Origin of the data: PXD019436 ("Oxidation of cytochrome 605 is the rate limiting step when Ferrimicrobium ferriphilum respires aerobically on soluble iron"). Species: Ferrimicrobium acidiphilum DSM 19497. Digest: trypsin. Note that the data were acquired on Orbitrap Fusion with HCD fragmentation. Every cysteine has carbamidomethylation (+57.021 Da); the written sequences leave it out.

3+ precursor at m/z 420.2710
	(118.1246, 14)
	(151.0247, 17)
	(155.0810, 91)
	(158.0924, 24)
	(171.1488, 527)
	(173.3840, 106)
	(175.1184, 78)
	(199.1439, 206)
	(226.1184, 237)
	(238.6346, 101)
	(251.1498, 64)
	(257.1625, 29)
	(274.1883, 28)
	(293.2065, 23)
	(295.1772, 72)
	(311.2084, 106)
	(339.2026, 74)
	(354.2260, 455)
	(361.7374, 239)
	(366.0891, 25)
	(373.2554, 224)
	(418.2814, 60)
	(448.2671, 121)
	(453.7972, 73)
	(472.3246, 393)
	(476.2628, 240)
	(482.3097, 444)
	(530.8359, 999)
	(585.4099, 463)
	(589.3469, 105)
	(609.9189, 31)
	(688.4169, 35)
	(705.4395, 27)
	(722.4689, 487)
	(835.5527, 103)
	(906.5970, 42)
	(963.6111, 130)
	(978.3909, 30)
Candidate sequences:
#1 VVPGALHLVVVR (secure, 99%)
Error: -0.8 ppm
Intensity explained: 90%
Source protein: Carbon monoxide dehydrogenase large chain (cutL1, A0A0D8FW69)
Location: 37-48
Cleavage: one end was not made by the enzyme
Residues the ladder does not order: none
What each peak is:
y1 175.12
y2 274.19
y3 373.26
y4 472.32
y5 585.41
y5^2+ 293.21
y6 722.47
y6^2+ 361.74
y7 835.55
y7^2+ 418.28
y8 906.60
y8^2+ 453.80
y9 963.61
y9^2+ 482.31
y10^2+ 530.84
y10^3+ 354.23
b2 199.14
y1-17 158.09
y2-17 257.16
y6-17 705.44
a2 171.15
internal-PG 155.08
internal-PGA 226.12
internal-LH 251.15
internal-PGAL 339.20
internal-PGALH 476.26
internal-PGALHL 589.35